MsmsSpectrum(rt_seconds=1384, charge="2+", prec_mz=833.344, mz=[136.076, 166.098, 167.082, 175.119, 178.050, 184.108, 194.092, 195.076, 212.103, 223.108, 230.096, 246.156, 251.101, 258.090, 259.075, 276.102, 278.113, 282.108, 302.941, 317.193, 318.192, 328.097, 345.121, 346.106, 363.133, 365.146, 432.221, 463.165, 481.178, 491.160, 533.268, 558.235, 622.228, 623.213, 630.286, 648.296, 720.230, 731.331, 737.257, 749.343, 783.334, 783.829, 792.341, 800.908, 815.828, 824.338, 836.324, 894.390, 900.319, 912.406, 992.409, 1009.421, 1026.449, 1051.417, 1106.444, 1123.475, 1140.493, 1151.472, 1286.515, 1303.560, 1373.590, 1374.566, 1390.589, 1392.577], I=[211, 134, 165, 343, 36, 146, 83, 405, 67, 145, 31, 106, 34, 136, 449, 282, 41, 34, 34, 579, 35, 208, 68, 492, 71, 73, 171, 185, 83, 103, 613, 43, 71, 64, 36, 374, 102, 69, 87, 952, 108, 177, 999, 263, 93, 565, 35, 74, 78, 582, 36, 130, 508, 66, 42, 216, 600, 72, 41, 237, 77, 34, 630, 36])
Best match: QM[Oxidation]SYNNYTDTDAAR
Probability: 99%
Mods: oxidation on M2 | Formula: C67H100N20O28S | Monoisotopic mass: 1664.6737 Da | Explained intensity: 70% | Bond coverage: 12 of 13 | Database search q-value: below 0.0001 | Taxon: Frankia alni | Precursor neutral mass: 1664.673 Da | Order not shown by the fragments: Q1-M2
What each peak is:
136.076,immonium Y
175.119,y1+
212.103,b2-CH4SO+
223.108,internal SY-CO
246.156,y2+
251.101,internal SY
258.090,b2-H2O+
259.075,b2-NH3+
276.102,b2+
278.113,internal YN
317.193,y3+
345.121,b3-H2O+
346.106,b3-NH3+
363.133,b3+
365.146,internal SYN
432.221,y4+
533.268,y5+
622.228,b5-H2O+
623.213,b5-NH3+
630.286,y6-H2O+
648.296,y6+
731.331,y7-H2O+
737.257,b6-NH3+
749.343,y7+
824.338,parent-H2O++
894.390,y8-H2O+
900.319,b7-NH3+
912.406,y8+
1009.421,y9-NH3+
1026.449,y9+
1123.475,y10-NH3+
1140.493,y10+
1303.560,y11+
1390.589,y12+

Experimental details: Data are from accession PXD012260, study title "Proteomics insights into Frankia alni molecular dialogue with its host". Taxonomy: Frankia alni ACN14a. Experimental condition: strain: ACN14a. The proteins were cleaved with trypsin. Instrument for these spectra: Q Exactive.